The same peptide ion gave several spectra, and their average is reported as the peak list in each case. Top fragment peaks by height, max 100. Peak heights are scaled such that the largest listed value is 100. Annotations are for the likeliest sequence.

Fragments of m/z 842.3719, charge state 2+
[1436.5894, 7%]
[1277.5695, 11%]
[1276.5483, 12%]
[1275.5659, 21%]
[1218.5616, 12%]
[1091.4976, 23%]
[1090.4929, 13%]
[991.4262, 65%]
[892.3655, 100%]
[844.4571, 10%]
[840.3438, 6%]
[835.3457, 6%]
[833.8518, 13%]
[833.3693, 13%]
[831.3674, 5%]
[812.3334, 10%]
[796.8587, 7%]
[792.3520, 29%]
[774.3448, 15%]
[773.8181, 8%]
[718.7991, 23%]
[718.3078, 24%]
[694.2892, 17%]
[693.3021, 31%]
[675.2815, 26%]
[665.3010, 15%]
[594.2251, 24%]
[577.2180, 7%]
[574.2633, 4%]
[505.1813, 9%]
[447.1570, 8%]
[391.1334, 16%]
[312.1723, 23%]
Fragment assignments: {"y2+ +HR": 312.17, "y4+ +FD": 574.26, "y6+ +C(+57.02)T": 835.35, "y7+ +G": 892.37, "y8+ +V": 991.43, "y9+ +V": 1090.49, "y11+ +GA": 1218.56, "y12+ +G": 1275.57, "y13++ +C(+57.02)": 718.31, "b6+": 594.23, "b7+ +V": 693.30, "b8+ +V": 792.35, "b3-H2O+": 391.13, "b5-H2O+": 505.18, "b7-H2O+": 675.28, "b8-H2O+": 774.34, "b9-H2O+": 831.37, "a7+": 665.30, "prec-H2O++": 833.37, "prec-NH3++": 833.85, "y13++ 13C": 718.80, "y12+ 13C": 1276.55, "y12+ 13C2": 1277.57}
Potential peptides: {"FTC(+57.02)GGAVVGC(+57.02)TFDHR": 0.99}
Mods: carbamidomethylation on C3 and carbamidomethylation on C10; Molecular formula: C71H106N22O22S2; Theoretical neutral mass: 1682.7293 Da; Order taken from the database: F1-T2, G5-A6, C10-T11, F12-D13, H14-R15

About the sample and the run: The sample is from Zea mays. Method used for fragmentation: CID.